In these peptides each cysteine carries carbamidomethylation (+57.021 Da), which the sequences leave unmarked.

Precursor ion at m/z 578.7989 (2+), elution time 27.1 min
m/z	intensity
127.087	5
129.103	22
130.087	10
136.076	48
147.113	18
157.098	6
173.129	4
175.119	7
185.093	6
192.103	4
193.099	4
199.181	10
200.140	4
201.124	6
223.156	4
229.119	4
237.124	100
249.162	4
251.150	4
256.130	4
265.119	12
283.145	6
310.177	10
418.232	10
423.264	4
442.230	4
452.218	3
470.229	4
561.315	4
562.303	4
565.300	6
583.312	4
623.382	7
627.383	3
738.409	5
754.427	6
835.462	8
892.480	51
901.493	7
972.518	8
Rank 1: TYGPDSLIYK
ID confidence: near certain
Other candidates: n/a
Elemental formula: C54H81N11O17
Theoretical neutral mass: 1155.5812 Da
Bonds covered: 7 of 9
Neutral mass: 1155.583 Da
Order not fixed by the main ion series: T1-Y2, S6-L7
Peak assignments: y1+ (147.11), y2+ (310.18), y3+ (423.26), y5+ (623.38), y6+ (738.41), y7+ (835.46), y7++ (418.23), y8+ (892.48), b2+ (265.12), y1-H2O+ (129.10), y1-NH3+ (130.09), a2+ (237.12), int. SL-CO (173.13), int. SL (201.12), immonium Y (136.08)

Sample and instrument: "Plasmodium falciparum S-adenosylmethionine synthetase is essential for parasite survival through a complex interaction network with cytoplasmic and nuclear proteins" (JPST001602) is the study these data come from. Sample conditions: organism: Plasmodium falciparum; strain: NF54; extract: streptavidin pull-down of biotinylated proteins; method: nanoLC-MS/MS Orbitrap Exploris 480 DDA positive mode. Protease used: trypsin. Tandem mass spectra were obtained by HCD.